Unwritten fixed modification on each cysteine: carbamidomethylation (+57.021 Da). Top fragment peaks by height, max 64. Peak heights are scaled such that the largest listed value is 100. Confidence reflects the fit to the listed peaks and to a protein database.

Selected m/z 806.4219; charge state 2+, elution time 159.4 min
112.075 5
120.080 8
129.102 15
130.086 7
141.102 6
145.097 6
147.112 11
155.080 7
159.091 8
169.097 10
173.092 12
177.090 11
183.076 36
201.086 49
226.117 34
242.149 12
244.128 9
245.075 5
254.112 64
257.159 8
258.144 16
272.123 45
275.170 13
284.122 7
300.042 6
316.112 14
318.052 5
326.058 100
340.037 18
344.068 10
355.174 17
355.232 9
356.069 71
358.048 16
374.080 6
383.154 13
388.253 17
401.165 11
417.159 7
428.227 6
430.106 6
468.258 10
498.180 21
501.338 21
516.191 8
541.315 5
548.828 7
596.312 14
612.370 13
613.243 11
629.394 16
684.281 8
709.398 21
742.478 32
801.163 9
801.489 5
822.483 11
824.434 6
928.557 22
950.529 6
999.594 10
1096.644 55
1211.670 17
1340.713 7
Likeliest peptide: (+42.01)-GTAEDPAWLQLLQK (0.99)
Formula: C73H114N18O23
Theoretical neutral mass: 1610.8304 Da
Matched intensity: 67%
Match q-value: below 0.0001
Protein match: G protein-regulated inducer of neurite outgrowth 1 (GPRIN1, H9FPJ5)
Protein positions: 2-15
Species: Macaca mulatta
Annotated peaks: 129.102 y1-H2O, 130.086 y1-NH3, 141.102 int. PA-CO, 147.112 y1, 159.091 immonium W, 169.097 int. PA, 173.092 a2, 183.076 b2-H2O, 201.086 b2, 242.149 int. LQ, 244.128 a3, 245.075 int. ED, 254.112 b3-H2O, 257.159 y2-H2O, 258.144 y2-NH3, 272.123 b3, 275.170 y2, 284.122 int. DPA, 316.112 int. AED, 355.174 int. PAW, 355.232 int. LQL, 383.154 b4-H2O, 388.253 y3, 401.165 b4, 417.159 int. TAED, 428.227 int. WLQ, 468.258 int. PAWL, 498.180 b5-H2O, 501.338 y4, 516.191 b5, 548.828 y9 2+, 596.312 int. PAWLQ, 612.370 y5-NH3, 613.243 b6, 629.394 y5, 684.281 b7, 709.398 int. PAWLQL, 742.478 y6, 928.557 y7, 999.594 y8, 1096.644 y9, 1211.670 y10, 1340.713 y11

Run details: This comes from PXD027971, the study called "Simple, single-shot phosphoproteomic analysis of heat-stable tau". The study's record names Macaca mulatta and Rattus norvegicus. The enzyme used for digestion was trypsin. Instrument used: Q Exactive.